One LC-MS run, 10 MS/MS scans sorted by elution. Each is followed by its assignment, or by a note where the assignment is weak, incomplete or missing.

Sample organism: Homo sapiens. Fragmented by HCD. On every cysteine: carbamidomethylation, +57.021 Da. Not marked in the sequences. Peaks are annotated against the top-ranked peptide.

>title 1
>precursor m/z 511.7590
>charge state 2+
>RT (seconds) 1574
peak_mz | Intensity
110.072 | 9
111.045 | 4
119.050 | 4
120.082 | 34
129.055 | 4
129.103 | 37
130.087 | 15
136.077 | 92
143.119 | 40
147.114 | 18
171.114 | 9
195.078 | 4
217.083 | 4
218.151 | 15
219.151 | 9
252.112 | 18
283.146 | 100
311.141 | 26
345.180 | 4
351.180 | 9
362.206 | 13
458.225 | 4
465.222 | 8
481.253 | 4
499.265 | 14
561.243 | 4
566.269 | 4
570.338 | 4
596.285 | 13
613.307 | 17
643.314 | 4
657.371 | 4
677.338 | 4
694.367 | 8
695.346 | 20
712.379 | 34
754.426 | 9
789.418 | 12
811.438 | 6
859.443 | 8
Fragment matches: 147.114 y1 +K; 362.206 y3 +NT; 499.265 y4 +H; 613.307 y5 +N; 712.379 y6 +V; 859.443 y7 +F; 311.141 b2 +YF; 129.103 y1-H2O; 130.087 y1-NH3; 345.180 y3-NH3; 481.253 y4-H2O; 596.285 y5-NH3; 694.367 y6-H2O; 695.346 y6-NH3; 283.146 a2; 252.112 int NH; 351.180 int VNH; 465.222 int VNHN; 110.072 immonium H; 120.082 immonium F; 136.077 immonium Y
Interpretation: YFVNHNTK [confident]

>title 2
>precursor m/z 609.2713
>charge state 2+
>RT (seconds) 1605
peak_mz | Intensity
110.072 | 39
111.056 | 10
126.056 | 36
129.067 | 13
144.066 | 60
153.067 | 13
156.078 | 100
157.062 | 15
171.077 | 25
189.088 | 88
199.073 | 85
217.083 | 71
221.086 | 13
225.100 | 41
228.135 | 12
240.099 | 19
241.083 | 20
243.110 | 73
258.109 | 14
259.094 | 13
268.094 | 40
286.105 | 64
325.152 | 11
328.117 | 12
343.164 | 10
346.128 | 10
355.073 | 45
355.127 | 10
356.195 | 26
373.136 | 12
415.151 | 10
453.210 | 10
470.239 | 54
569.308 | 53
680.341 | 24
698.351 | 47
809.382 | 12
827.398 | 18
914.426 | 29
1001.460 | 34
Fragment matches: 156.078 y1 +H; 243.110 y2 +S; 356.195 y3 +L; 470.239 y4 +N; 569.308 y5 +V; 698.351 y6 +E; 827.398 y7 +E; 914.426 y8 +S; 1001.460 y9 +S; 217.083 b2 +DT; 225.100 y2-H2O; 453.210 y4-NH3; 680.341 y6-H2O; 809.382 y7-H2O; 199.073 b2-H2O; 286.105 b3-H2O; 373.136 b4-H2O; 189.088 a2; 228.135 int NL; 241.083 int EE-H2O; 259.094 int EE; 325.152 int EVN-H2O; 328.117 int SEE-H2O; 343.164 int EVN; 346.128 int SEE; 110.072 immonium H
Interpretation: DTSSEEVNLSH [confident]

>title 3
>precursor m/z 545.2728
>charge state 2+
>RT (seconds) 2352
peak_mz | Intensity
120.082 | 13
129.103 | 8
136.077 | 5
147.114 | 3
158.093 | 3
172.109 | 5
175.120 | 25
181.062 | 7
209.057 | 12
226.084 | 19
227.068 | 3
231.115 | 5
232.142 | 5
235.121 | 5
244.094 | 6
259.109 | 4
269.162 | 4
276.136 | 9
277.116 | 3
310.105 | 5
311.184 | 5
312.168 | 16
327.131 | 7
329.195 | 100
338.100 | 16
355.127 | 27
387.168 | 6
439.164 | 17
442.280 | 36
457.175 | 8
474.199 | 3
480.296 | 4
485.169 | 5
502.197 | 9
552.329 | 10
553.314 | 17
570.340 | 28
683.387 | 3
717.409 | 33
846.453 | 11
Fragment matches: 175.120 y1 +R; 232.142 y2 +G; 329.195 y3 +P; 442.280 y4 +I; 570.340 y5 +Q; 717.409 y6 +F; 846.453 y7 +E; 244.094 b2 +EN; 158.093 y1-NH3; 311.184 y3-H2O; 312.168 y3-NH3; 553.314 y5-NH3; 226.084 b2-H2O; 227.068 b2-NH3; 355.127 b3-H2O; 502.197 b4-H2O; 276.136 int FQ; 120.082 immonium F
Interpretation: ENEFQIPGR [confident]

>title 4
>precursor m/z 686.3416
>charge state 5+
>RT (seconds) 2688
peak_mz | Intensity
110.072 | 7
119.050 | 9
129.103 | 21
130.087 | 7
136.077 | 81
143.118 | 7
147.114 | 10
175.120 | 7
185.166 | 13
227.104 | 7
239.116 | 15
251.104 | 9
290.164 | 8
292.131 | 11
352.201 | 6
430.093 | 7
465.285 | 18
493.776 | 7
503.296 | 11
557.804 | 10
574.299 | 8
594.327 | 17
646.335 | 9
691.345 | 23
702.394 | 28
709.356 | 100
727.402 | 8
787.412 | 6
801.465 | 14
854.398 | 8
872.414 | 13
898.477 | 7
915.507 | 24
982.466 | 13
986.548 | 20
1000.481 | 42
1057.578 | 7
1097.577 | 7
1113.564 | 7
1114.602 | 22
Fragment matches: 147.114 y1 +K; 702.394 y6; 801.465 y7 +V; 915.507 y8 +N; 986.548 y9 +A; 493.776 y9²⁺; 1057.578 y10 +A; 1114.602 y11 +G; 557.804 y11²⁺; 239.116 b2 +HT; 352.201 b3 +L; 465.285 b4 +L; 594.327 b5 +E; 709.356 b6 +D; 872.414 b7 +Y; 1000.481 b8 +Q; 1113.564 b9 +I; 129.103 y1-H2O; 130.087 y1-NH3; 898.477 y8-NH3; 1097.577 y11-NH3; 691.345 b6-H2O; 982.466 b8-H2O; 292.131 int YQ; 110.072 immonium H; 136.077 immonium Y
Interpretation: HTLLEDYQIVDNSQRENQEGAANVNVRGEK isolated at M+1 [probable]

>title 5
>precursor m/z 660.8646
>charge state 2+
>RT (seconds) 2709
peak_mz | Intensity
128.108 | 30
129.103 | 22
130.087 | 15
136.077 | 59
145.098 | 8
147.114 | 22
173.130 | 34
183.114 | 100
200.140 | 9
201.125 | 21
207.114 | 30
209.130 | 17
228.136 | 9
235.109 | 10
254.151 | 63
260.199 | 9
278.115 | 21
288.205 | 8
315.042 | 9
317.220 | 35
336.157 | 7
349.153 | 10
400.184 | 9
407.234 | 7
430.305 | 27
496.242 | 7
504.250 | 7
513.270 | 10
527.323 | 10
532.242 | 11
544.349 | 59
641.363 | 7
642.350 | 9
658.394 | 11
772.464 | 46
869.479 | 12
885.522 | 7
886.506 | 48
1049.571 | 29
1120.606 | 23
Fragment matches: 147.114 y1 +K; 260.199 y2 +I; 317.220 y3 +G; 430.305 y4 +I; 544.349 y5 +N; 772.464 y7 +IN[Deamidated]; 886.506 y8 +N; 1049.571 y9 +Y; 1120.606 y10 +A; 201.125 b2 +VT; 129.103 y1-H2O; 130.087 y1-NH3; 527.323 y5-NH3; 642.350 y6-NH3; 869.479 y8-NH3; 183.114 b2-H2O; 254.151 b3-H2O; 532.242 b5-NH3; 173.130 a2; 200.140 int NI-CO; 207.114 int AY-CO; 228.136 int NI; 235.109 int AY; 278.115 int YN; 336.157 int TAY; 349.153 int AYN; 400.184 int N[Deamidated]NIG; 136.077 immonium Y
Interpretation: VTAYNIN[Deamidated]NIGIK [probable]

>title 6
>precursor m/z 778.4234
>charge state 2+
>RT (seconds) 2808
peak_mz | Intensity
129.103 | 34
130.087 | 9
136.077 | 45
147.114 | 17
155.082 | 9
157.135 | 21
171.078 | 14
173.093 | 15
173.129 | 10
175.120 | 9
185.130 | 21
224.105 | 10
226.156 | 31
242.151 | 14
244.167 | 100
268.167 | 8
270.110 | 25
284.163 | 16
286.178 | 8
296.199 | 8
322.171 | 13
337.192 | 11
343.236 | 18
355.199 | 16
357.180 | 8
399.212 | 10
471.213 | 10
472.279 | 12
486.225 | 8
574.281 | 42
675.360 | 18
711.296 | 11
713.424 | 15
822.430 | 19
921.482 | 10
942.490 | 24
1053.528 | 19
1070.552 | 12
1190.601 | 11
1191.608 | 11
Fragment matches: 147.114 y1 +K; 244.167 y2 +P; 343.236 y3 +V; 472.279 y4 +E; 713.424 y6 +LQ; 942.490 y8 +ND; 1070.552 y9 +Q; 185.130 b2 +LA; 286.178 b3 +T; 129.103 y1-H2O; 130.087 y1-NH3; 226.156 y2-H2O; 1053.528 y9-NH3; 268.167 b3-H2O; 355.199 b4-H2O; 157.135 a2; 155.082 int AT-H2O; 173.093 int AT; 242.151 int LQ; 357.180 int DLQ; 486.225 int DLQE
Interpretation: LATSLQNDLQEVPK [confident]

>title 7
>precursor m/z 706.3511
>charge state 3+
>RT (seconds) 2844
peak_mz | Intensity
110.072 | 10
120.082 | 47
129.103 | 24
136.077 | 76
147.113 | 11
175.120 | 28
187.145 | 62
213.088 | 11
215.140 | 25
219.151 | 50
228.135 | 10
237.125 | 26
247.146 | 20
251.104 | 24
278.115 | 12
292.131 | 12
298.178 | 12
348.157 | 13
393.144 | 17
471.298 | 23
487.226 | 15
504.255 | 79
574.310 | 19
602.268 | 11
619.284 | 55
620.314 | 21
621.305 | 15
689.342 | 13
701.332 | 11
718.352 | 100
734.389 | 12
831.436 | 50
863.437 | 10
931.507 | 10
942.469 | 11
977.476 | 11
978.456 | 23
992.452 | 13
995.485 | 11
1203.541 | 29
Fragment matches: 175.120 y1 +R; 504.255 y4 +NSQ; 619.284 y5 +D; 718.352 y6 +V; 831.436 y7 +I; 995.485 b9; 487.226 y4-NH3; 701.332 y6-NH3; 942.469 y8-NH3; 213.088 b2-NH3; 620.314 b6-H2O; 621.305 b6-NH3; 734.389 b7-NH3; 863.437 b8-NH3; 977.476 b9-H2O; 978.456 b9-NH3; 187.145 int TL-CO; 215.140 int TL; 292.131 int YQ; 110.072 immonium H; 136.077 immonium Y
Interpretation: QTGHTLLEDYQIVDNSQR [probable]

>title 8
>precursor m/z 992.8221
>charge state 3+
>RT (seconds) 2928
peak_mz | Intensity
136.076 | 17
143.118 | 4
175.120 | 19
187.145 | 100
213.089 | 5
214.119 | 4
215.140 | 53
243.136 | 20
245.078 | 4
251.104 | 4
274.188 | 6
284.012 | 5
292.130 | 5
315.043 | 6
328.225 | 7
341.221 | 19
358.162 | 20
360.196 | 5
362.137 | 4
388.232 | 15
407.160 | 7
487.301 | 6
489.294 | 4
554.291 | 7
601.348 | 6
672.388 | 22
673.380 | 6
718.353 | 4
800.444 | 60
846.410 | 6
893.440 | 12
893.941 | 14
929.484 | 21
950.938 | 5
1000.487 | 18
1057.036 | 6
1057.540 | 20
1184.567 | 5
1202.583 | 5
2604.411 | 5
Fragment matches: 175.120 y1 +R; 274.188 y2 +V; 388.232 y3 +N; 487.301 y4 +V; 601.348 y5 +N; 672.388 y6 +A; 800.444 y8 +GA; 929.484 y9 +E; 1057.540 y10 +Q; 893.440 y16²⁺; 1000.487 y18²⁺ +VD; 1057.036 y19²⁺ +I; 1202.583 y21²⁺ +YQ; 215.140 b2 +TL; 328.225 b3 +L; 554.291 b5-H2O; 893.941 b15-H2O²⁺; 187.145 a2; 214.119 int NV; 243.136 int LE; 245.078 int ED; 292.130 int YQ; 341.221 int QIV; 358.162 int LED; 407.160 int DYQ; 136.076 immonium Y
Interpretation: TLLEDYQIVDNSQRENQEGAANVNVR isolated at M+1 [probable]

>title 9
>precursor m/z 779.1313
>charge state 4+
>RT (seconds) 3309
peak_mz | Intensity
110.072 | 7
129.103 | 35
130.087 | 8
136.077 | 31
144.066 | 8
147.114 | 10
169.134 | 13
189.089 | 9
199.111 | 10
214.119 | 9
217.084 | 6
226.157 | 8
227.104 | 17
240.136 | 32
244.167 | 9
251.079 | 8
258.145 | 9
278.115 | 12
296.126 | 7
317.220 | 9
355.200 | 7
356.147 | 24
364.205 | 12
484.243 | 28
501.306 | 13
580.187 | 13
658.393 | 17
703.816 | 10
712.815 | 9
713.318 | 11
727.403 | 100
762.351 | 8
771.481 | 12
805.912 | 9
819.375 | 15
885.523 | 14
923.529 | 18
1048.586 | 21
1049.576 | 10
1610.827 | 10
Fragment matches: 147.114 y1 +K; 317.220 y3 +GI; 658.393 y6 +NNI; 771.481 y7 +I; 885.523 y8 +N; 1048.586 y9 +Y; 278.115 b2 +YN; 712.815 b14²⁺; 762.351 b15²⁺ +V; 819.375 b16²⁺ +N; 129.103 y1-H2O; 130.087 y1-NH3; 703.816 b14-H2O²⁺; 240.136 int SAV-H2O; 258.145 int SAV; 110.072 immonium H; 136.077 immonium Y; 713.318 b14²⁺ M+1
Interpretation: YNAGEATHHAVDSAVNVGVTAYNINNIGIK isolated at M+1 [likely]; alternatively YNAGEATHHAVDSAVN[Deamidated]VGVTAYNINNIGIK [unlikely]

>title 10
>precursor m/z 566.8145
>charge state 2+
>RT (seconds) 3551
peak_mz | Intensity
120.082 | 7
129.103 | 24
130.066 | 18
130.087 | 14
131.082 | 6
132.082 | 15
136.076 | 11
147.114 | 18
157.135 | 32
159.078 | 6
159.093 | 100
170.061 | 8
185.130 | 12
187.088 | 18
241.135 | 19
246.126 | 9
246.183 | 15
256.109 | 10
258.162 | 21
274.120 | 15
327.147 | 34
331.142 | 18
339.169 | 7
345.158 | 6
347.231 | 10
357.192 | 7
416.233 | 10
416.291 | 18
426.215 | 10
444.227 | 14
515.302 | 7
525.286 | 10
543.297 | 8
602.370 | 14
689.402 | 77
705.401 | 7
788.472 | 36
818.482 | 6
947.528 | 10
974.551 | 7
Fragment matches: 147.114 y1 +K; 246.183 y2 +V; 416.291 y4 +GL; 602.370 y5 +W; 689.402 y6 +S; 788.472 y7 +V; 974.551 y8 +W; 159.078 b2 +AS; 345.158 b3 +W; 444.227 b4 +V; 129.103 y1-H2O; 130.087 y1-NH3; 327.147 b3-H2O; 426.215 b4-H2O; 131.082 a2; 416.233 a4; 246.126 int SW-CO; 256.109 int SW-H2O; 274.120 int SW; 331.142 int SWG; 357.192 int WGL; 159.093 immonium W
Interpretation: ASWVSWGLVK [confident]